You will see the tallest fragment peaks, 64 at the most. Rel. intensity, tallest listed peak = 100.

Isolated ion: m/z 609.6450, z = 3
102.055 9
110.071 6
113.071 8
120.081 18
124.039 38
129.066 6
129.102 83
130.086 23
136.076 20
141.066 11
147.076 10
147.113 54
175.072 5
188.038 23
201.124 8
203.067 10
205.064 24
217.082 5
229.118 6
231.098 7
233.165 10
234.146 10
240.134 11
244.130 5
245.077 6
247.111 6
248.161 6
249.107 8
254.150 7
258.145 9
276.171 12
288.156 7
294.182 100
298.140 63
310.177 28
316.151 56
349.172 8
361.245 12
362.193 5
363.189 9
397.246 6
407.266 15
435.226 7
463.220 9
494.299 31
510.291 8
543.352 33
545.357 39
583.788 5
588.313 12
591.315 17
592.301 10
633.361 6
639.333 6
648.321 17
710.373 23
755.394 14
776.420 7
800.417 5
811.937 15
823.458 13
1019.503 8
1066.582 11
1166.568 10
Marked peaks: 147.113 is y1, 310.177 is y2, 510.291 is y4, 639.333 is y5, 710.373 is y6, 823.458 is y7, 1066.582 is y9, 633.361 is y11 2+, 755.394 is y13 2+, 811.937 is y14 2+, 205.064 is b2, 129.102 is y1-H2O, 130.086 is y1-NH3, 147.076 is y2-NH3 2+, 141.066 is b2-CH4SO, 254.150 is b3-CH4SO, 588.313 is parent-CH4SO 3+, 102.055 is imm E, 136.076 is imm Y
Top hit: GM[Oxidation]LDEAKDKLAESIYK
Estimated probability: 99%
Modified residues: oxidation on M2 | Elemental formula: C79H131N19O28S | Intensity explained: 35% | Backbone bonds with an ion: 10 of 15 | Precursor neutral mass: 1825.913 Da | Residues the ladder does not order: G1-M2, D4-E5, A6-K7, D8-K9, S13-I14

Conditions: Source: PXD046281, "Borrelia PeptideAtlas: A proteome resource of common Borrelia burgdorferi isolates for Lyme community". Source species: Borreliella burgdorferi.